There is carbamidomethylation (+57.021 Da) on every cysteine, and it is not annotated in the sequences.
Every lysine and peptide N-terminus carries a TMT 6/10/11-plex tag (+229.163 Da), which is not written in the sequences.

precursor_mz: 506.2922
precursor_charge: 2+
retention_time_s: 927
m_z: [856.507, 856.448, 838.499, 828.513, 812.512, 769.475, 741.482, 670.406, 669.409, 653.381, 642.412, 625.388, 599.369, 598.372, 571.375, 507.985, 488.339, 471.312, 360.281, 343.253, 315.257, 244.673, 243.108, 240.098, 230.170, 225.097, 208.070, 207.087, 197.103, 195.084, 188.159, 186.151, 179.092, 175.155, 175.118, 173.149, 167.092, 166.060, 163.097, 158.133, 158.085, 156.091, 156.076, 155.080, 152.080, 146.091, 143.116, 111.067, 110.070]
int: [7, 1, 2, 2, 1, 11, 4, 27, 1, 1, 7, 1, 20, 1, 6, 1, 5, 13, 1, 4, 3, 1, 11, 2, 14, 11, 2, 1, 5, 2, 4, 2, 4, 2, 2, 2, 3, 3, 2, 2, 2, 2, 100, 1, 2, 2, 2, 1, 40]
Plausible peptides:
  IQQAVSH (very high, 98%)
PTMs: only the fixed ones
Error: -1.3 ppm
Cleavage: one end was not made by the enzyme
Interpreted peaks: 110.070 imm. H; 156.076 y1; 225.097 y2-H2O; 230.170 intact tag; 243.108 y2; 315.257 a1; 343.253 b1; 471.312 b2; 571.375 a3; 599.369 b3; 642.412 a4; 653.381 b4-NH3; 670.406 b4; 741.482 a5; 769.475 b5; 828.513 a6; 838.499 b6-H2O; 856.507 b6

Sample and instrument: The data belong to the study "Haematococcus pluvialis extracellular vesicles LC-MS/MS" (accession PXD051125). Sample conditions: organism: Haematococcus pluvialis; material: extracellular vesicles from culture medium; treatment: high light (350 µmol/m2/s) and sodium acetate (45 mM) stress; extract: exosome protein extraction kit, tryptic peptides; method: TMT labelling, HPLC fractionation, LC-MS/MS. The protease here was trypsin.